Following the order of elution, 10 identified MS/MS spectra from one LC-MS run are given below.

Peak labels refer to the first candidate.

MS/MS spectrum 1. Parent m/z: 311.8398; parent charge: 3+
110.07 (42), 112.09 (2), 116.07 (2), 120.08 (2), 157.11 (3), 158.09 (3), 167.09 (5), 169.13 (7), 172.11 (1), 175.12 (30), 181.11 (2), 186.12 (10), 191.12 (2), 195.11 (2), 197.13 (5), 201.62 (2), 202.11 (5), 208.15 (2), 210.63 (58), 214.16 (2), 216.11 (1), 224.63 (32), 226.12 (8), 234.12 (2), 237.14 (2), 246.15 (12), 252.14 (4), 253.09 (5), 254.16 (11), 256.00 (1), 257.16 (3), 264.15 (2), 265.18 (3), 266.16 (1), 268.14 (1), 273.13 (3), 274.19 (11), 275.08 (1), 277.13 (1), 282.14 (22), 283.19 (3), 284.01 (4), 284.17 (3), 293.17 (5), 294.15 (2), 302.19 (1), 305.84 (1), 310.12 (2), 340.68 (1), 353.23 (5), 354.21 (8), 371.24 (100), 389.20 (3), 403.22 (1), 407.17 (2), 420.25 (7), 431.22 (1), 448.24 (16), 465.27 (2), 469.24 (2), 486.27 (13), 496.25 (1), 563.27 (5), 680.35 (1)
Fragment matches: 110.07: immonium H | 112.09: immonium R-NH3 | 157.11: y1-H2O | 158.09: y1-NH3 | 169.13: int PV-CO | 175.12: y1 | 186.12: y3++ | 197.13: int PV | 216.11: b4-NH3++ | 224.63: b4++ | 237.14: b2-NH3 | 253.09: int HD | 254.16: b2 | 257.16: y2-NH3 | 273.13: b5-H2O++ | 274.19: y2 | 282.14: b5++ | 283.19: a3 | 293.17: b3-H2O | 305.84: prec-H2O+++ | 310.12: int GHD | 340.68: y6++ | 353.23: y3-H2O | 354.21: y3-NH3 | 371.24: y3 | 389.20: y7++ | 407.17: int PGHD | 420.25: a4 | 431.22: b4-NH3 | 448.24: b4 | 469.24: y4-NH3 | 486.27: y4 | 563.27: b5 | 680.35: y6
Top hit: RPGHDPVR, probability 99%

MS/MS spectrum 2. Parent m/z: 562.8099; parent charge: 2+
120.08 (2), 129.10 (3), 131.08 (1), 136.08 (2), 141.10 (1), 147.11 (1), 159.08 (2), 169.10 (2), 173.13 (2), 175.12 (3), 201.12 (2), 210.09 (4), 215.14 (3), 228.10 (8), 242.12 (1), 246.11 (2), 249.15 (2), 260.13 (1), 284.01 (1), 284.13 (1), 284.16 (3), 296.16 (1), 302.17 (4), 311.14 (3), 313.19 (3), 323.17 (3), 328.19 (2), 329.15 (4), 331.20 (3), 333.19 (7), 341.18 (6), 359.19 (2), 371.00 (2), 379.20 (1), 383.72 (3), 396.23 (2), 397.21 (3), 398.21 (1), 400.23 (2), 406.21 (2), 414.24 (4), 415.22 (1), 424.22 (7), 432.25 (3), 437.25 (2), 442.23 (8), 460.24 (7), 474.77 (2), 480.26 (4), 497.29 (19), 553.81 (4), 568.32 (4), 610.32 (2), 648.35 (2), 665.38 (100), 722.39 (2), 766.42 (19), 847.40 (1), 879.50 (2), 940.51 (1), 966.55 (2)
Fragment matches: 131.08: a2 | 141.10: int PA-CO | 159.08: b2 | 169.10: int PA | 173.13: int SL-CO | 175.12: y1 | 201.12: int SL | 215.14: int LT | 228.10: b3-H2O | 246.11: b3 | 284.16: int TSL-H2O | 302.17: int TSL | 323.17: int PPQ | 331.20: a4 | 333.19: y6++ | 341.18: b4-H2O | 359.19: b4 | 383.72: y7++ | 400.23: y3 | 432.25: a5 | 442.23: b5-H2O | 460.24: b5 | 474.77: y9-H2O++ | 480.26: y4-NH3 | 497.29: y4 | 553.81: prec-H2O++ | 568.32: y5 | 610.32: b7-H2O | 648.35: y6-NH3 | 665.38: y6 | 766.42: y7 | 879.50: y8 | 966.55: y9
Top hit: GTSLTPAPPQR, probability 99%

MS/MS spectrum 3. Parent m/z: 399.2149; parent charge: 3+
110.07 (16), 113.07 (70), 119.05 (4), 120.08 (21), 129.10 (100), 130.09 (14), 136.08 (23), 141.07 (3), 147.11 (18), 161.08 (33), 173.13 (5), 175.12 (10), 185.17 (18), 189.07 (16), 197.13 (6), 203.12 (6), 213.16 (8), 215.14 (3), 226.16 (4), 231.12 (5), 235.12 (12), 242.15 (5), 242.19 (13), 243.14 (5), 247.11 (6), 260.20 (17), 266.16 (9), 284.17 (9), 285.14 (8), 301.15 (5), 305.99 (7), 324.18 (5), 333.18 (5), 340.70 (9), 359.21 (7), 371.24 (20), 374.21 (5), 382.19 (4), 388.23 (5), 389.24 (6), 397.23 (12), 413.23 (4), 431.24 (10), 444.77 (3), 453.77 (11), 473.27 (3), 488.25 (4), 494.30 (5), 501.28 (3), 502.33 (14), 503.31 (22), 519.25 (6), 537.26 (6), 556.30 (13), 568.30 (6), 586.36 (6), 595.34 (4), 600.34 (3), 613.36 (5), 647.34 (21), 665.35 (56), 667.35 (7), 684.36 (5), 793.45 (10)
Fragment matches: 110.07: immonium H | 120.08: immonium F | 129.10: y1-H2O | 130.09: y1-NH3 | 147.11: y1 | 266.16: y2-H2O | 284.17: y2 | 333.18: y5++ | 374.21: b6-H2O++ | 382.19: int PHF | 397.23: y6++ | 413.23: y3-H2O | 431.24: y3 | 453.77: y7++ | 503.31: y8++ | 519.25: int PHFH | 568.30: y4 | 665.35: y5 | 793.45: y6
Top hit: (carb)-M(ox)VLKPHFHK, probability 90%

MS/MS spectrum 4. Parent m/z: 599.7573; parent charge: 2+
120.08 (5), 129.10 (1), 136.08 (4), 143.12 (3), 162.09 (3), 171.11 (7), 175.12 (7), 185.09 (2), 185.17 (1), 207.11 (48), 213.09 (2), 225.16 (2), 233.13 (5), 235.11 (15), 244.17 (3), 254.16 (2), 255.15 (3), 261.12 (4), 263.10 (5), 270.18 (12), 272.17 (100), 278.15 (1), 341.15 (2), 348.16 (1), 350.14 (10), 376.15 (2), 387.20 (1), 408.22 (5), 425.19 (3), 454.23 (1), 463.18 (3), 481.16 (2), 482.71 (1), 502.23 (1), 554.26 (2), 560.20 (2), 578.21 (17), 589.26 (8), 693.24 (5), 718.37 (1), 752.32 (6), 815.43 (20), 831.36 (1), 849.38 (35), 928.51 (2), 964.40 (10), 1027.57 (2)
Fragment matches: 120.08: immonium F | 136.08: immonium Y | 175.12: y1 | 185.09: int DP-CO | 207.11: a2 | 213.09: int DP | 233.13: int PY-CO | 235.11: b2 | 254.16: y2-H2O | 255.15: y2-NH3 | 261.12: int PY | 263.10: int FD | 272.17: y2 | 348.16: int PYS | 350.14: b3 | 376.15: int DPY | 387.20: y3 | 425.19: y7++ | 463.18: int DPYS | 481.16: int YSDD | 482.71: y8++ | 502.23: y4 | 578.21: int PYSDD | 589.26: y5 | 752.32: y6 | 831.36: y7-H2O | 849.38: y7 | 964.40: y8
Top hit: SFDPYSDDPR, probability 99%

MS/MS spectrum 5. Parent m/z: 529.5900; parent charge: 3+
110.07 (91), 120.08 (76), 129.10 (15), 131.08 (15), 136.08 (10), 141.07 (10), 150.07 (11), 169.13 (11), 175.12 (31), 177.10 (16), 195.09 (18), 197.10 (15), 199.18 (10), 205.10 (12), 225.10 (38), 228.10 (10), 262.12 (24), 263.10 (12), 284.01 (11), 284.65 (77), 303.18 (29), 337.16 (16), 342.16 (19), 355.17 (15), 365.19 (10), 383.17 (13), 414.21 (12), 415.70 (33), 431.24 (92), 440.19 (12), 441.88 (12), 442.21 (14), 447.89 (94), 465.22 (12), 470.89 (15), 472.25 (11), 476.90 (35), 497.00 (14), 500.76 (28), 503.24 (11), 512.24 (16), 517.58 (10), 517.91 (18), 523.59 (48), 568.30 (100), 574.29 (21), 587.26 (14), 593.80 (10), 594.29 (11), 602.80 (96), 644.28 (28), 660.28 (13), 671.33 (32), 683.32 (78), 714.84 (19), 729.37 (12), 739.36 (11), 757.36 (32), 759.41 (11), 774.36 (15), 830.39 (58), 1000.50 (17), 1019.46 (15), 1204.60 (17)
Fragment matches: 110.07: immonium H | 120.08: immonium F | 131.08: a2 | 141.07: b2-H2O | 175.12: y1 | 177.10: int GF-CO | 195.09: int HG | 197.10: int SH-CO | 205.10: int GF | 225.10: int SH | 228.10: b3-H2O | 262.12: int GFG | 263.10: int FD | 284.65: y4++ | 303.18: y2 | 342.16: y5++ | 355.17: a4 | 383.17: b4 | 414.21: y3-NH3 | 415.70: y6++ | 431.24: y3 | 440.19: b5 | 447.89: y11+++ | 472.25: y7++ | 476.90: y12+++ | 500.76: y8++ | 523.59: prec-H2O+++ | 568.30: y4 | 574.29: y9++ | 587.26: b6 | 593.80: y10-H2O++ | 594.29: y10-H2O++ isotope | 602.80: y10++ | 644.28: b7 | 671.33: y11++ | 683.32: y5 | 714.84: y12++ | 729.37: a8 | 739.36: b8-H2O | 757.36: b8 | 830.39: y6 | 1000.50: y8 | 1019.46: b10 | 1204.60: y10
Top hit: GTSHGFGLFDHQQR, probability 99%

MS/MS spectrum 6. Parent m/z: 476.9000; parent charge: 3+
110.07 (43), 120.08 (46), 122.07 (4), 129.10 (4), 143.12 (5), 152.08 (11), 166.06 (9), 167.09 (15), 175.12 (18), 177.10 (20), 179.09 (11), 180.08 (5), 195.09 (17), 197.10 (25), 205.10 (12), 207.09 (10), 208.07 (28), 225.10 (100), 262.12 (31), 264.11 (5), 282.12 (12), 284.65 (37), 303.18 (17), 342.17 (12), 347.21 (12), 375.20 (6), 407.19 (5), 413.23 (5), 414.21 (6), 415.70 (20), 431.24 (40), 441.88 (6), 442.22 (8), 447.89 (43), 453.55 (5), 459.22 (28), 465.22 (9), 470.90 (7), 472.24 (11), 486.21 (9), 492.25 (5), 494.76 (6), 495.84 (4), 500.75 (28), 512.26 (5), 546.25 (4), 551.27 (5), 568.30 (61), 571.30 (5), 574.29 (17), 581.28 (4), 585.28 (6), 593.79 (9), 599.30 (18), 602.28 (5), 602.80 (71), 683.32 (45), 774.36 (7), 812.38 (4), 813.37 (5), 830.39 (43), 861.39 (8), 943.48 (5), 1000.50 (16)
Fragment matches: 110.07: immonium H | 120.08: immonium F | 167.09: int HG-CO | 175.12: y1 | 177.10: int GF-CO | 195.09: int HG | 197.10: a2 | 205.10: int GF | 207.09: b2-H2O | 225.10: b2 | 262.12: int GFG | 264.11: b3-H2O | 282.12: b3 | 284.65: y4++ | 303.18: y2 | 342.17: y5++ | 375.20: int GFGL | 407.19: y6-NH3++ | 413.23: y3-H2O | 414.21: y3-NH3 | 415.70: y6++ | 431.24: y3 | 447.89: y11+++ | 470.90: prec-H2O+++ | 472.24: y7++ | 486.21: b5 | 492.25: y8-NH3++ | 500.75: y8++ | 551.27: y4-NH3 | 568.30: y4 | 571.30: a6 | 574.29: y9++ | 581.28: b6-H2O | 593.79: y10-H2O++ | 599.30: b6 | 602.80: y10++ | 683.32: y5 | 812.38: y6-H2O | 813.37: y6-NH3 | 830.39: y6 | 861.39: b8 | 943.48: y7 | 1000.50: y8
Top hit: SHGFGLFDHQQR, probability 99%

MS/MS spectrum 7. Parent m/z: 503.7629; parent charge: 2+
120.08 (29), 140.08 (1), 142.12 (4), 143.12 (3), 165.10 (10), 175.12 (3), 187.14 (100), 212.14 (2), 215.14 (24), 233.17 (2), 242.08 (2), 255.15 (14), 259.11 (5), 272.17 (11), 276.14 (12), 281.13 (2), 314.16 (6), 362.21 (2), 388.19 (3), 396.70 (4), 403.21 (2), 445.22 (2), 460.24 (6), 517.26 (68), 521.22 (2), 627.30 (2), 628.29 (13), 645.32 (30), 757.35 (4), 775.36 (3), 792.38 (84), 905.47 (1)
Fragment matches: 120.08: immonium F | 175.12: y1 | 187.14: a2 | 215.14: b2 | 255.15: y2-NH3 | 272.17: y2 | 276.14: int FQ | 362.21: b3 | 388.19: y7-NH3++ | 396.70: y7++ | 403.21: y3 | 460.24: y4 | 517.26: y5 | 628.29: y6-NH3 | 645.32: y6 | 775.36: y7-NH3 | 792.38: y7 | 905.47: y8
Top hit: TIFQGGMPR, probability 99%

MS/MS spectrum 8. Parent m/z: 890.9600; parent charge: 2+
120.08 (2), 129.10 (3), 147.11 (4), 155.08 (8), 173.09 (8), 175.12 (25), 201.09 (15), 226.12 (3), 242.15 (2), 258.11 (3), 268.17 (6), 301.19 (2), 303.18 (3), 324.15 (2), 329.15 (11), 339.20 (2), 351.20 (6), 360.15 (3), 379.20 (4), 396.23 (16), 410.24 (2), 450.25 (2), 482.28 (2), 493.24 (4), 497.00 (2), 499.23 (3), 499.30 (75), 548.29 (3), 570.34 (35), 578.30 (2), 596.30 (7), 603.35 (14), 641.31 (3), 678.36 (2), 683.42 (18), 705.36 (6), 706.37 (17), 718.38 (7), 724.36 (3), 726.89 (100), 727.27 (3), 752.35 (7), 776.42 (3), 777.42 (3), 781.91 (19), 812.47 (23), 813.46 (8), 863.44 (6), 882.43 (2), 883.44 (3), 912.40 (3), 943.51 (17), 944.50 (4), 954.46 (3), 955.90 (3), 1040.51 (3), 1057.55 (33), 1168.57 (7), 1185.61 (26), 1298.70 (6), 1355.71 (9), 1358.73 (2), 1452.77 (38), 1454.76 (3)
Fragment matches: 155.08: int PG | 175.12: y1 | 242.15: int LQ | 268.17: int PGL | 303.18: y2 | 396.23: int PGLQ | 482.28: y4-NH3 | 499.30: y4 | 570.34: y5 | 578.30: b5-H2O | 641.31: int PGLQNM | 678.36: y12++ | 683.42: y6 | 706.37: b6-H2O | 718.38: y13-NH3++ | 726.89: y13++ | 812.47: y7 | 943.51: y8 | 1057.55: y9 | 1168.57: y10-NH3 | 1185.61: y10 | 1298.70: y11 | 1355.71: y12 | 1452.77: y13
Top hit: (carb)-ERPGLQNMELAPVQR, probability 90%

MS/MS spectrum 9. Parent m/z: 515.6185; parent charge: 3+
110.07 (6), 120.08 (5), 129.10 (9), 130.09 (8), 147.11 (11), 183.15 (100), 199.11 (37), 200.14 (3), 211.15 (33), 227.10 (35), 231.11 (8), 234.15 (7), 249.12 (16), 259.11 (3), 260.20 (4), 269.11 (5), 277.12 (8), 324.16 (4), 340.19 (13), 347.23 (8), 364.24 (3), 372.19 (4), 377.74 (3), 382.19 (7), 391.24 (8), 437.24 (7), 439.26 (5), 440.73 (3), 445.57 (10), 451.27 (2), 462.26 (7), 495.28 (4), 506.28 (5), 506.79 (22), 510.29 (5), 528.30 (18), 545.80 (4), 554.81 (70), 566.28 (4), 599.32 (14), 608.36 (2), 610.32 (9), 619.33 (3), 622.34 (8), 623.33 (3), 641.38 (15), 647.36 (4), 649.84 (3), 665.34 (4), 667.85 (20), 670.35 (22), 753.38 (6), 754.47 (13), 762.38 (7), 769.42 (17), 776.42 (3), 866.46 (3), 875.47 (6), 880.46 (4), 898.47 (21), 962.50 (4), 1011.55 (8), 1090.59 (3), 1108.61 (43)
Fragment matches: 110.07: immonium H | 129.10: y1-H2O | 130.09: y1-NH3 | 147.11: y1 | 183.15: a2 | 199.11: int PE-CO | 211.15: b2 | 227.10: int PE | 234.15: y2 | 340.19: int LPE | 347.23: y3 | 437.24: b4 | 439.26: int PLEV | 440.73: y8-H2O++ | 445.57: y12+++ | 462.26: y4 | 506.28: y9++ | 510.29: int PLEVA | 545.80: y10-H2O++ | 554.81: y10++ | 566.28: int PEPLE | 599.32: y5 | 610.32: y11-H2O++ | 619.33: y11++ | 647.36: int PLEVAH | 667.85: y12++ | 670.35: y6 | 769.42: y7 | 776.42: b7 | 880.46: y8-H2O | 898.47: y8 | 1011.55: y9 | 1090.59: y10-H2O | 1108.61: y10
Top hit: PLPEPLEVAHDLSK, probability 99%

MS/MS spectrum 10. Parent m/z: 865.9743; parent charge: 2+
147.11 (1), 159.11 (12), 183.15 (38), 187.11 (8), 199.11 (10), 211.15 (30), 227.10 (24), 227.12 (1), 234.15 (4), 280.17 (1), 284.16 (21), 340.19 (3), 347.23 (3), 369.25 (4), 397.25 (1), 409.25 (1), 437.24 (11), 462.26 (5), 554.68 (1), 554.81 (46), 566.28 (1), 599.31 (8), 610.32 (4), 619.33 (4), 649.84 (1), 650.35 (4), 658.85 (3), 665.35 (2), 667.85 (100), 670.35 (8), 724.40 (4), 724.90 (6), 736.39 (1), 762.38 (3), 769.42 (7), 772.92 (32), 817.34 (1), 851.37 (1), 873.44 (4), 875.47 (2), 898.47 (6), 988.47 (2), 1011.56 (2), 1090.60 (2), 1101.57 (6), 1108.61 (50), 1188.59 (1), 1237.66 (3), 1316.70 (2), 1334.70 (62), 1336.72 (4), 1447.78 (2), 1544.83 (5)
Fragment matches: 147.11: y1 | 159.11: a2 | 183.15: int PL-CO | 187.11: b2 | 199.11: int PE-CO | 211.15: int PL | 227.10: int PE | 234.15: y2 | 284.16: b3 | 340.19: int LPE | 347.23: y3 | 369.25: a4 | 397.25: b4 | 437.24: int PLPE | 462.26: y4 | 554.81: y10++ | 566.28: int PEPLE | 599.31: y5 | 610.32: y11-H2O++ | 619.33: y11++ | 658.85: y12-H2O++ | 665.35: int PEPLEV | 667.85: y12++ | 670.35: y6 | 724.40: y13++ | 724.90: y13++ isotope | 769.42: y7 | 772.92: y14++ | 898.47: y8 | 1011.56: y9 | 1090.60: y10-H2O | 1108.61: y10 | 1237.66: y11 | 1316.70: y12-H2O | 1334.70: y12 | 1447.78: y13 | 1544.83: y14
Top hit: SVPLPEPLEVAHDLSK, probability 99%

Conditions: The sample was sourced from Homo sapiens. Fragmentation used: HCD.